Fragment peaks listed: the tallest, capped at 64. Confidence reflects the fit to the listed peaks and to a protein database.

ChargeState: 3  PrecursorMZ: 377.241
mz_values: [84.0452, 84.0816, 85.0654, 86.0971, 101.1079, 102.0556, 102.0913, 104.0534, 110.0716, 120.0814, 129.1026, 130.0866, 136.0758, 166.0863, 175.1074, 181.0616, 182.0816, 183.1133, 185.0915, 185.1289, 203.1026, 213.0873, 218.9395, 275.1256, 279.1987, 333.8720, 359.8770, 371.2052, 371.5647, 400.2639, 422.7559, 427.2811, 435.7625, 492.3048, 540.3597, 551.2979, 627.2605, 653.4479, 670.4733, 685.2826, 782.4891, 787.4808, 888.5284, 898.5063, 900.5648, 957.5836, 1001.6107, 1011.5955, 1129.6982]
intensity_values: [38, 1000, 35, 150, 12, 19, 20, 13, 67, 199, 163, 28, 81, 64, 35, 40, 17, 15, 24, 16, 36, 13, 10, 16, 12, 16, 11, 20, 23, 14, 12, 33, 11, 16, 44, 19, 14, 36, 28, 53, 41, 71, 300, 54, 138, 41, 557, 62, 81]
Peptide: KTTELIRRI
Certainty: firm
Modified residues: none
Monoisotopic mass: 1128.6979 Da
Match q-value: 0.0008
Peak assignments:
- immonium E-18, 84.05
- immonium K-17, 84.08
- immonium L/I, 86.10
- a1, 101.11
- immonium E, 102.06
- y4(2+), 279.20
- prec-17(3+), 371.56
- y6(2+), 400.26
- y3-17, 427.28
- y8-18(2+), 492.30
- y4-17, 540.36
- y5-17, 653.45
- y5, 670.47
- y6-17, 782.49
- y7, 900.56
- y8, 1001.61

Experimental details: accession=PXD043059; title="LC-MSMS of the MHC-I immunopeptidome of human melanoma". The specimen is from Homo sapiens. Undigested sample; no protease applied. The mass spectrometer used for acquisition was orbitrap.